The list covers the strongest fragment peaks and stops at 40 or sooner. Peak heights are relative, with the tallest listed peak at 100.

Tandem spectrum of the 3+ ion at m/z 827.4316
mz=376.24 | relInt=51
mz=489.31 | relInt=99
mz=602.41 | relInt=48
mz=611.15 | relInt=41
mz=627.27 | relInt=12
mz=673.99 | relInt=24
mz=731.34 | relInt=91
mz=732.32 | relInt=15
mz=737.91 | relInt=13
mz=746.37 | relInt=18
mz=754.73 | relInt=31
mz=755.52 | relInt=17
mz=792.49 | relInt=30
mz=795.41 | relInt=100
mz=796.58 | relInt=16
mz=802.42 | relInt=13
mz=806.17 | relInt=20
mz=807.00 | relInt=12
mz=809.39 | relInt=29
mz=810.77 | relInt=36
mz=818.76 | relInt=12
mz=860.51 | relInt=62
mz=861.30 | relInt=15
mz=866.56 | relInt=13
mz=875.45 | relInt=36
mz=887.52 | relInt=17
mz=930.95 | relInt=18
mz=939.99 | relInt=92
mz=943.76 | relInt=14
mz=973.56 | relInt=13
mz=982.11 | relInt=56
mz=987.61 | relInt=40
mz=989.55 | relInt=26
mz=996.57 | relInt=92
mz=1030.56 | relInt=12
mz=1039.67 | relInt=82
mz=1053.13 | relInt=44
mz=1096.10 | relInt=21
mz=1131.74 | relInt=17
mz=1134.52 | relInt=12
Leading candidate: FAALDNEEEDK(+229.16)EEEIIK(+229.16)
Confidence: very high, 99%
Also possible: none
Modifications: a TMT 6/10/11-plex tag on K11 and a TMT 6/10/11-plex tag on K17
Theoretical neutral mass: 2479.2736 Da
Precursor error: -0.2 ppm
Backbone bonds with an ion: 11 of 16
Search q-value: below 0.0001
Protein match: ATP-binding cassette sub-family F member 1 (ABCF1, Q8NE71)
Residues: 193-209
Protein's organism: Homo sapiens
Ions assigned: 376.24: y1 | 489.31: y2 | 602.41: y3 | 860.51: y5 | 989.55: y6 | 673.99: y7^2+ | 982.11: y12^2+ | 1039.67: y13^2+ | 1096.10: y14^2+ | 1131.74: y15^2+ | 754.73: y15^3+ | 1134.52: b10 | 746.37: b11^2+ | 810.77: b12^2+ | 875.45: b13^2+ | 939.99: b14^2+ | 996.57: b15^2+ | 1053.13: b16^2+ | 1030.56: y13-H2O^2+ | 866.56: b13-H2O^2+ | 930.95: b14-H2O^2+ | 987.61: b15-H2O^2+

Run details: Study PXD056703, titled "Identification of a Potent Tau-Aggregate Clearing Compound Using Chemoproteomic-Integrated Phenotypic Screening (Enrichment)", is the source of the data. Biological source: Homo sapiens. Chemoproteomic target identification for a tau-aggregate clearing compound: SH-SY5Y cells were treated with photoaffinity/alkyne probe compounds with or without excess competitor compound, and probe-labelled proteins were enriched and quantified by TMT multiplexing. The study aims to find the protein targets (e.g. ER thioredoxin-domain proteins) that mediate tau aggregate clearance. The protease used was trypsin. MS2 spectra: CID, acquired on Orbitrap Fusion Lumos. MS2 resolution: low (0.5 m/z tolerance).